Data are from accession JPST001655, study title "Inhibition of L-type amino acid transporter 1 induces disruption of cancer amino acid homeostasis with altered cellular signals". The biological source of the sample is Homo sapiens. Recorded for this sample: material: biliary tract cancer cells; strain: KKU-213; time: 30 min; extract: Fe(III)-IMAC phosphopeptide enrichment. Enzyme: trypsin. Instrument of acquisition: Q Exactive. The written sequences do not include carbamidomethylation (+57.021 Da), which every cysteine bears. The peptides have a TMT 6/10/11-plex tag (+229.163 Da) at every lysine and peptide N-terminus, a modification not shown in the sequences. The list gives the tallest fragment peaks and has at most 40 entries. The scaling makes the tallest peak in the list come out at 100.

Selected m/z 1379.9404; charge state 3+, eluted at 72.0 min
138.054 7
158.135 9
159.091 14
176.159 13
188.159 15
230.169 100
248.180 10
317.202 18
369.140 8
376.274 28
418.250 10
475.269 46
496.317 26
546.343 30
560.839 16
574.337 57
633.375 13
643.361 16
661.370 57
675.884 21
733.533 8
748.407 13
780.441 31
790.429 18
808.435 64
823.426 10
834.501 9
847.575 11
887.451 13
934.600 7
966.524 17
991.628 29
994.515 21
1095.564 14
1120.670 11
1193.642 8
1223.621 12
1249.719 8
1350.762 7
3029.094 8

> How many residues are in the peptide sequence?
The peptide has 29 residues.

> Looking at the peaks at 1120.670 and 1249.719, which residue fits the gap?
Taking the difference yields 129.049, in agreement with glutamate (E), residue mass 129.043.

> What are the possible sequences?
STGVSFWTQDS[Phospho]DENEQEQQS[Phospho]DTEEGSNKK
ID confidence: secure, 98%

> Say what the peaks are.
- 159.091: imm W
- 230.169: whole tag
- 317.202: b1
- 376.274: y1
- 418.250: b2
- 475.269: b3
- 496.317: y5^2
- 546.343: a4
- 560.839: y6^2
- 574.337: b4
- 633.375: a5
- 643.361: b5-H2O
- 661.370: b5
- 675.884: y8^2
- 733.533: y2
- 780.441: a6
- 790.429: b6-H2O
- 808.435: b6
- 847.575: y3
- 934.600: y4
- 966.524: a7
- 991.628: y5
- 994.515: b7
- 1095.564: b8
- 1120.670: y6
- 1223.621: b9
- 1249.719: y7
- 1350.762: y8